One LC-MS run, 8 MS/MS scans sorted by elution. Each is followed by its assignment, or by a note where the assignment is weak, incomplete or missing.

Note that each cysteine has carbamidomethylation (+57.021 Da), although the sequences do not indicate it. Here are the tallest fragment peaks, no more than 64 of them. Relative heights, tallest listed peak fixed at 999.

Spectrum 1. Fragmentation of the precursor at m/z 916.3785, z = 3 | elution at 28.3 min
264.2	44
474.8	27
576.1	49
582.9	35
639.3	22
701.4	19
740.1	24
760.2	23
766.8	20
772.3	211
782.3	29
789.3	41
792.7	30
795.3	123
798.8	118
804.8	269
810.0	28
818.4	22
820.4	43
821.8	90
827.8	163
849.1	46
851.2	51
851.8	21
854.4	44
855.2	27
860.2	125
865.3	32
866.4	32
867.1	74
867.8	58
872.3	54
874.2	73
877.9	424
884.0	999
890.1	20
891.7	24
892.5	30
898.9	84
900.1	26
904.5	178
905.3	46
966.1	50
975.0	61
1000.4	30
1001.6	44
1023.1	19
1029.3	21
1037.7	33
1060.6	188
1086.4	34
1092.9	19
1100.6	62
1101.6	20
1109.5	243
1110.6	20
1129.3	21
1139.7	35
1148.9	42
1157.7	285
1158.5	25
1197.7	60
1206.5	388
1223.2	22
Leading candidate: APS[Phospho]PPPTASNSS[Phospho]NSQSEKEDGAVSSR
Probability correct: 25%
Other contenders: APS[Phospho]PPPTASNS[Phospho]SNSQSEKEDGAVSSR - 20%; APS[Phospho]PPPTASNSSNS[Phospho]QSEKEDGAVSSR - 20%; APS[Phospho]PPPTASNSSNSQS[Phospho]EKEDGAVSSR - 20%
Species: Mus musculus | Measured neutral mass: 2746.114 Da
Annotated peaks (best match):
264.2	44	none
474.8	27	none
576.1	49	none
582.9	35	none
639.3	22	none
701.4	19	b8-H3PO4
740.1	24	none
760.2	23	none
766.8	20	none
772.3	211	y23-H3PO4^3 or y22^3
782.3	29	none
789.3	41	none
792.7	30	none
795.3	123	none
798.8	118	y23-H2O^3
804.8	269	y23^3
810.0	28	none
818.4	22	none
820.4	43	y8
821.8	90	y15-H2O^2
827.8	163	y24-H3PO4^3 or b16-NH3^2
849.1	46	none
851.2	51	none
851.8	21	none
854.4	44	none
855.2	27	none
860.2	125	y25-H3PO4^3 or y24^3
865.3	32	none
866.4	32	none
867.1	74	none
867.8	58	none
872.3	54	none
874.2	73	none
877.9	424	none
884.0	999	parent-H3PO4^3
890.1	20	none
891.7	24	none
892.5	30	none
898.9	84	none
900.1	26	none
904.5	178	none
905.3	46	none
966.1	50	none
975.0	61	y18^2
1000.4	30	b10
1001.6	44	none
1023.1	19	none
1029.3	21	none
1037.7	33	b20-H3PO4^2
1060.6	188	y21-H3PO4^2 or y10-NH3
1086.4	34	b20^2
1092.9	19	none
1100.6	62	none
1101.6	20	none
1109.5	243	y21^2
1110.6	20	none
1129.3	21	none
1139.7	35	none
1148.9	42	none
1157.7	285	y23-H3PO4^2 or y22^2
1158.5	25	none
1197.7	60	none
1206.5	388	y23^2
1223.2	22	none

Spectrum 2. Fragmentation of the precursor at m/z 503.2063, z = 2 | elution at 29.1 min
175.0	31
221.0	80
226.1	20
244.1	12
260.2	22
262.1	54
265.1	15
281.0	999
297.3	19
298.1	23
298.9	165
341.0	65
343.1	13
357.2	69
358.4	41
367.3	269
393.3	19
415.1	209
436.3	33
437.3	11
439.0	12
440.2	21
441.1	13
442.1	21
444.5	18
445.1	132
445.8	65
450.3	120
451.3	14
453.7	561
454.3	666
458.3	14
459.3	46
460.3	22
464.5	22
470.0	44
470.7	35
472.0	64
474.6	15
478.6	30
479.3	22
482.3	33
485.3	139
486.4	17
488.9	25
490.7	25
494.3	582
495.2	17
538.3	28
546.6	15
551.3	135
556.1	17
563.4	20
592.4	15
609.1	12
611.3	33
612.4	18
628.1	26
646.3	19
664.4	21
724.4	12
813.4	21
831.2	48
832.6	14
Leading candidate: SSS[Phospho]LTGMSR
Probability correct: 85%
Other contenders: SS[Phospho]SLTGMSR - 10%; S[Phospho]SSLTGMSR - 5%
Monoisotopic mass: 1004.3998 Da | Bonds covered: 4 of 8 | Species: Mus musculus | Measured neutral mass: 1004.398 Da
Annotated peaks (best match):
175.0	31	none
221.0	80	none
226.1	20	none
244.1	12	b3-H3PO4
260.2	22	none
262.1	54	y2
265.1	15	none
281.0	999	none
297.3	19	none
298.1	23	none
298.9	165	none
341.0	65	none
343.1	13	none
357.2	69	b4-H3PO4
358.4	41	none
367.3	269	y7-H3PO4^2
393.3	19	none
415.1	209	none
436.3	33	none
437.3	11	none
439.0	12	none
440.2	21	none
441.1	13	none
442.1	21	none
444.5	18	none
445.1	132	none
445.8	65	none
450.3	120	y4
451.3	14	y4 isotope
453.7	561	none
454.3	666	parent-H3PO4^2
458.3	14	b5-H3PO4
459.3	46	none
460.3	22	none
464.5	22	none
470.0	44	none
470.7	35	none
472.0	64	none
474.6	15	none
478.6	30	none
479.3	22	none
482.3	33	none
485.3	139	none
486.4	17	none
488.9	25	none
490.7	25	none
494.3	582	parent-H2O^2
495.2	17	none
538.3	28	b5-H2O
546.6	15	none
551.3	135	y5
556.1	17	none
563.4	20	none
592.4	15	none
609.1	12	none
611.3	33	none
612.4	18	none
628.1	26	none
646.3	19	none
664.4	21	y6
724.4	12	none
813.4	21	none
831.2	48	none
832.6	14	none

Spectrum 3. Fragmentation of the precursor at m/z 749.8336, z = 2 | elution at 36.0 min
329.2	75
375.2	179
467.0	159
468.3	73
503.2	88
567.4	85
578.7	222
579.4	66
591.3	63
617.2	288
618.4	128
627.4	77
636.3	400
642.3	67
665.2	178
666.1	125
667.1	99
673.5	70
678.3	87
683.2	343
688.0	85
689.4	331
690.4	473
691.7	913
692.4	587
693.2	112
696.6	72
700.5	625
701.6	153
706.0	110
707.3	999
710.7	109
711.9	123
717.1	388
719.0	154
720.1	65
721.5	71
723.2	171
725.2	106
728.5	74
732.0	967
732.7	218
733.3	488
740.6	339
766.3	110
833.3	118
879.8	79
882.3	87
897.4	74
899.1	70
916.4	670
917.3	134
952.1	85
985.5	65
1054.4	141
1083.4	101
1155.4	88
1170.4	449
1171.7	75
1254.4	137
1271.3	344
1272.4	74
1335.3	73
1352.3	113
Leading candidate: NLTSS[Phospho]PAMNGDLAK
Probability correct: 95%
Other contenders: none
Monoisotopic mass: 1497.6535 Da | Bonds covered: 7 of 13 | Species: Mus musculus | Measured neutral mass: 1497.653 Da
Annotated peaks:
329.2	75	b3
375.2	179	none
467.0	159	none
468.3	73	none
503.2	88	y5
567.4	85	none
578.7	222	none
579.4	66	none
591.3	63	none
617.2	288	y6
618.4	128	y6 isotope
627.4	77	none
636.3	400	y12^2
642.3	67	none
665.2	178	none
666.1	125	none
667.1	99	none
673.5	70	none
678.3	87	none
683.2	343	none
688.0	85	none
689.4	331	none
690.4	473	none
691.7	913	none
692.4	587	none
693.2	112	none
696.6	72	none
700.5	625	parent-H3PO4^2
701.6	153	none
706.0	110	none
707.3	999	none
710.7	109	none
711.9	123	none
717.1	388	none
719.0	154	none
720.1	65	none
721.5	71	none
723.2	171	a7
725.2	106	none
728.5	74	none
732.0	967	none
732.7	218	none
733.3	488	none
740.6	339	parent-H2O^2
766.3	110	none
833.3	118	none
879.8	79	none
882.3	87	b8
897.4	74	none
899.1	70	none
916.4	670	y9
917.3	134	y9 isotope
952.1	85	none
985.5	65	y10-H3PO4
1054.4	141	none
1083.4	101	y10
1155.4	88	none
1170.4	449	y11
1171.7	75	none
1254.4	137	b13-H3PO4 or y12-NH3
1271.3	344	y12
1272.4	74	y12 isotope
1335.3	73	b13-NH3
1352.3	113	b13

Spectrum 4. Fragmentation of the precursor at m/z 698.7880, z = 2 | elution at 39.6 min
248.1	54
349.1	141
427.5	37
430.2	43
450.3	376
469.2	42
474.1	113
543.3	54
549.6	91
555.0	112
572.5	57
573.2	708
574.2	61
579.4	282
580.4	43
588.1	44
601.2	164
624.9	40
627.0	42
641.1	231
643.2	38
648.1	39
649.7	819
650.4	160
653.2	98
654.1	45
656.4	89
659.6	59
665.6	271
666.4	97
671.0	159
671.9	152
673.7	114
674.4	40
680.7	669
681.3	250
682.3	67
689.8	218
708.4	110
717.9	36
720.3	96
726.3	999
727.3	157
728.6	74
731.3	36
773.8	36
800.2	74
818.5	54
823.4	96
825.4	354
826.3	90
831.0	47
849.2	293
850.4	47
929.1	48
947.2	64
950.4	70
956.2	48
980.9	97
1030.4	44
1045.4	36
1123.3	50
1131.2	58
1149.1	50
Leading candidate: GSES[Phospho]MVFETTTK
Probability correct: 80%
Other contenders: GS[Phospho]ESMVFETTTK - 20%
Species: Mus musculus | Measured neutral mass: 1395.561 Da
Annotated peaks (best match):
248.1	54	y2
349.1	141	y3
427.5	37	none
430.2	43	none
450.3	376	y4
469.2	42	none
474.1	113	b5-H3PO4
543.3	54	none
549.6	91	none
555.0	112	none
572.5	57	none
573.2	708	b6-H3PO4
574.2	61	b6-H3PO4 isotope
579.4	282	y5
580.4	43	y5 isotope
588.1	44	none
601.2	164	none
624.9	40	none
627.0	42	none
641.1	231	none
643.2	38	a6
648.1	39	none
649.7	819	parent-H3PO4^2
650.4	160	none
653.2	98	b6-H2O
654.1	45	b6-H2O isotope
656.4	89	none
659.6	59	none
665.6	271	none
666.4	97	none
671.0	159	b6
671.9	152	none
673.7	114	none
674.4	40	none
680.7	669	none
681.3	250	none
682.3	67	none
689.8	218	parent-H2O^2
708.4	110	y6-H2O
717.9	36	none
720.3	96	b7-H3PO4
726.3	999	y6
727.3	157	y6 isotope
728.6	74	none
731.3	36	none
773.8	36	none
800.2	74	b7-H2O
818.5	54	none
823.4	96	none
825.4	354	y7
826.3	90	y7 isotope
831.0	47	none
849.2	293	b8-H3PO4
850.4	47	none
929.1	48	none
947.2	64	b8
950.4	70	b9-H3PO4
956.2	48	none
980.9	97	none
1030.4	44	b9-H2O
1045.4	36	none
1123.3	50	y9
1131.2	58	none
1149.1	50	none

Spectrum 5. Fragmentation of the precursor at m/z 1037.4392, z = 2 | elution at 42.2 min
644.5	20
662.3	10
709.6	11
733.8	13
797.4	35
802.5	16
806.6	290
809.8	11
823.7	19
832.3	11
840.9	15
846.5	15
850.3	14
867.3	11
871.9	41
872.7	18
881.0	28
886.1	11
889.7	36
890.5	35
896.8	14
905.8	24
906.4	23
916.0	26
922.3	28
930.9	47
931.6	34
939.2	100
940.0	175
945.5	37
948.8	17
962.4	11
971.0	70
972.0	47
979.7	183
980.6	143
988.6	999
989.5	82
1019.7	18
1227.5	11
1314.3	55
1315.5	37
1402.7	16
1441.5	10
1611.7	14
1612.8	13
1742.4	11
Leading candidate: S[Phospho]QS[Phospho]PSISHCQVEQLVSK
Probability correct: 85%
Other contenders: S[Phospho]QSPS[Phospho]ISHCQVEQLVSK - 5%; SQS[Phospho]PS[Phospho]ISHCQVEQLVSK - 5%
Monoisotopic mass: 2072.8639 Da | Bonds covered: 1 of 16 | Species: Mus musculus | Measured neutral mass: 2072.864 Da
Annotated peaks (best match):
644.5	20	none
662.3	10	b6-H3PO4
709.6	11	none
733.8	13	none
797.4	35	y14-H2O^2
802.5	16	none
806.6	290	y14^2
809.8	11	none
823.7	19	none
832.3	11	none
840.9	15	none
846.5	15	none
850.3	14	none
867.3	11	none
871.9	41	b15-H3PO4^2
872.7	18	none
881.0	28	y15-H2O^2
886.1	11	none
889.7	36	none
890.5	35	none
896.8	14	none
905.8	24	none
906.4	23	none
916.0	26	none
922.3	28	none
930.9	47	none
931.6	34	none
939.2	100	none
940.0	175	none
945.5	37	none
948.8	17	none
962.4	11	none
971.0	70	none
972.0	47	none
979.7	183	none
980.6	143	none
988.6	999	parent-H3PO4^2
989.5	82	none
1019.7	18	none
1227.5	11	none
1314.3	55	none
1315.5	37	none
1402.7	16	b12-H3PO4
1441.5	10	none
1611.7	14	none
1612.8	13	none
1742.4	11	none

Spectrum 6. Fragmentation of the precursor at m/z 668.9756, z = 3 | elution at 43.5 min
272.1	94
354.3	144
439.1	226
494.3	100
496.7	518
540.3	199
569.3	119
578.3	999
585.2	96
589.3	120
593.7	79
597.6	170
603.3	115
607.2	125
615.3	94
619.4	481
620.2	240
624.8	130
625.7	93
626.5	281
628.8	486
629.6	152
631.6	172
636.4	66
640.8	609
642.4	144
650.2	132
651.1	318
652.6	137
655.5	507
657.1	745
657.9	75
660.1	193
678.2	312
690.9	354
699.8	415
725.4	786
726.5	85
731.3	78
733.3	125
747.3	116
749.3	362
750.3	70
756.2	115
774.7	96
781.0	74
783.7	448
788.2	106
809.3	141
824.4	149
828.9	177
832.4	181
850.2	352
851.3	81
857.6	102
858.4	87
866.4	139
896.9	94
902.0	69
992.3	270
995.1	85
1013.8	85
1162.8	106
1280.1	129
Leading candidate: GSEGYLAATYPAVGQTS[Phospho]PR
Probability correct: 98%
Other contenders: none
Monoisotopic mass: 2003.8990 Da | Bonds covered: 12 of 18 | Species: Mus musculus | Measured neutral mass: 2003.905 Da
Annotated peaks:
272.1	94	y2
354.3	144	none
439.1	226	y3
494.3	100	b5
496.7	518	y9^2
540.3	199	y4
569.3	119	y10-H2O^2
578.3	999	y10^2
585.2	96	none
589.3	120	none
593.7	79	none
597.6	170	none
603.3	115	none
607.2	125	b6
615.3	94	y12-H3PO4^2
619.4	481	none
620.2	240	none
624.8	130	none
625.7	93	none
626.5	281	none
628.8	486	y11^2
629.6	152	none
631.6	172	none
636.4	66	parent-H3PO4^3
640.8	609	b13^2
642.4	144	none
650.2	132	y5-H2O or a7
651.1	318	y5-NH3 or y13-H3PO4^2
652.6	137	none
655.5	507	none
657.1	745	none
657.9	75	none
660.1	193	none
678.2	312	b7
690.9	354	none
699.8	415	y13^2
725.4	786	y6
726.5	85	y6 isotope
731.3	78	b8-H2O
733.3	125	b15^2
747.3	116	none
749.3	362	b8
750.3	70	b8 isotope
756.2	115	y14^2
774.7	96	none
781.0	74	none
783.7	448	b16^2
788.2	106	none
809.3	141	none
824.4	149	y7
828.9	177	none
832.4	181	none
850.2	352	b9
851.3	81	b9 isotope
857.6	102	none
858.4	87	none
866.4	139	y16^2
896.9	94	none
902.0	69	none
992.3	270	y9
995.1	85	none
1013.8	85	none
1162.8	106	none
1280.1	129	none

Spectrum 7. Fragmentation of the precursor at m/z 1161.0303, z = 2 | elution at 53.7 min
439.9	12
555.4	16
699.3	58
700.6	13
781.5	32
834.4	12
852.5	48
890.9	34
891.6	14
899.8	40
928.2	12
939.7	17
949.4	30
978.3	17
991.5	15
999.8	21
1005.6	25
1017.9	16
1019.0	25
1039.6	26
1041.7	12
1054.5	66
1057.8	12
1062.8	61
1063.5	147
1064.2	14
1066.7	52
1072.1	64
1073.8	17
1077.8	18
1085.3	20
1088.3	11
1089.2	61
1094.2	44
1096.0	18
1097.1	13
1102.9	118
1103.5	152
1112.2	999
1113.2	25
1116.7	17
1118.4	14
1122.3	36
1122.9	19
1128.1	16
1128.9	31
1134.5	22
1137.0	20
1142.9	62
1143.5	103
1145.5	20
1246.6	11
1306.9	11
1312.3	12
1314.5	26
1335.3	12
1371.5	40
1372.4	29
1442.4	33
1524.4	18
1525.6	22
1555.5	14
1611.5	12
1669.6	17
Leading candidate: SGS[Phospho]IVELLAGGGSSCS[Phospho]PVLSRK
Probability correct: 40%
Other contenders: S[Phospho]GSIVELLAGGGSSCS[Phospho]PVLSRK - 35%; SGS[Phospho]IVELLAGGGSS[Phospho]CSPVLSRK - 5%
Measured neutral mass: 2320.046 Da
Annotated peaks (best match):
439.9	12	none
555.4	16	none
699.3	58	y6
700.6	13	none
781.5	32	b8-H3PO4
834.4	12	none
852.5	48	b9-H3PO4
890.9	34	none
891.6	14	none
899.8	40	none
928.2	12	none
939.7	17	none
949.4	30	none
978.3	17	none
991.5	15	none
999.8	21	none
1005.6	25	y19^2
1017.9	16	none
1019.0	25	none
1039.6	26	none
1041.7	12	none
1054.5	66	none
1057.8	12	none
1062.8	61	none
1063.5	147	none
1064.2	14	none
1066.7	52	none
1072.1	64	none
1073.8	17	none
1077.8	18	none
1085.3	20	none
1088.3	11	none
1089.2	61	y20^2
1094.2	44	none
1096.0	18	none
1097.1	13	none
1102.9	118	none
1103.5	152	b12-H2O
1112.2	999	parent-H3PO4^2
1113.2	25	none
1116.7	17	none
1118.4	14	none
1122.3	36	none
1122.9	19	none
1128.1	16	none
1128.9	31	none
1134.5	22	none
1137.0	20	none
1142.9	62	none
1143.5	103	none
1145.5	20	none
1246.6	11	none
1306.9	11	none
1312.3	12	none
1314.5	26	y12
1335.3	12	none
1371.5	40	y13
1372.4	29	y13 isotope
1442.4	33	y14
1524.4	18	none
1525.6	22	none
1555.5	14	none
1611.5	12	none
1669.6	17	none

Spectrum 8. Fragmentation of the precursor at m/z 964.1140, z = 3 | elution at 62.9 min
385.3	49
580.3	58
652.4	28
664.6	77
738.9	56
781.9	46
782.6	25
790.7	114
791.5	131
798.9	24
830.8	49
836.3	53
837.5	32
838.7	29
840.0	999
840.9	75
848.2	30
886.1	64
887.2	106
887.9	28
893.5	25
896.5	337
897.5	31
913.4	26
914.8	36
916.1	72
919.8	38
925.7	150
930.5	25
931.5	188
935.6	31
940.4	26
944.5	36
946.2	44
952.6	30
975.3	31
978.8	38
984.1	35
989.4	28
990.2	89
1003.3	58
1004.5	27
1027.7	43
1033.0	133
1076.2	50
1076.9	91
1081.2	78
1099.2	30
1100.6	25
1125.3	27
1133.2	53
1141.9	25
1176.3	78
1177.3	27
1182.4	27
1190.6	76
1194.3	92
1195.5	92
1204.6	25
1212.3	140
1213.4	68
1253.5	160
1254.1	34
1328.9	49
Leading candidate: FSFEDLSSWLPSS[Phospho]PARSPS[Phospho]PAVPLR
Probability correct: 40%
Other contenders: FSFEDLSSWLPSS[Phospho]PARS[Phospho]PSPAVPLR - 30%; FSFEDLSSWLPS[Phospho]SPARSPS[Phospho]PAVPLR - 15%; FSFEDLSSWLPS[Phospho]SPARS[Phospho]PSPAVPLR - 10%
Species: Mus musculus | Measured neutral mass: 2889.320 Da
Annotated peaks (best match):
385.3	49	none
580.3	58	none
652.4	28	none
664.6	77	none
738.9	56	none
781.9	46	none
782.6	25	none
790.7	114	y15-H3PO4^2
791.5	131	y14^2
798.9	24	none
830.8	49	none
836.3	53	none
837.5	32	none
838.7	29	none
840.0	999	y15^2
840.9	75	none
848.2	30	none
886.1	64	none
887.2	106	y16-H2O^2
887.9	28	none
893.5	25	none
896.5	337	y16^2
897.5	31	none
913.4	26	none
914.8	36	none
916.1	72	y8
919.8	38	none
925.7	150	none
930.5	25	none
931.5	188	parent-H3PO4^3
935.6	31	none
940.4	26	y17-H3PO4^2
944.5	36	none
946.2	44	none
952.6	30	none
975.3	31	none
978.8	38	none
984.1	35	none
989.4	28	y17^2
990.2	89	none
1003.3	58	y9
1004.5	27	none
1027.7	43	none
1033.0	133	y18^2
1076.2	50	none
1076.9	91	y19^2
1081.2	78	b9-H2O
1099.2	30	b9
1100.6	25	none
1125.3	27	none
1133.2	53	none
1141.9	25	none
1176.3	78	none
1177.3	27	none
1182.4	27	none
1190.6	76	none
1194.3	92	b10-H2O
1195.5	92	none
1204.6	25	b22-H3PO4^2
1212.3	140	b10
1213.4	68	none
1253.5	160	b22^2
1254.1	34	none
1328.9	49	none

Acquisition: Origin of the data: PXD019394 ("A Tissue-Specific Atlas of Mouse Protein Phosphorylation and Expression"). This one is from Mus musculus. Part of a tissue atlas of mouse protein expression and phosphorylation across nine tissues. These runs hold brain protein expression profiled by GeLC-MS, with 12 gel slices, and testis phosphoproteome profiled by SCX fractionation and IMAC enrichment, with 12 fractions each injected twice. Sample details: run type: fraction series; material: testis; extract: phosphopeptides, SCX-IMAC enrichment; fraction: 4. Peptides were produced with trypsin as the protease. Spectra were recorded on LTQ Orbitrap using CID fragmentation. Expect fragment mass errors of up to 0.5 m/z.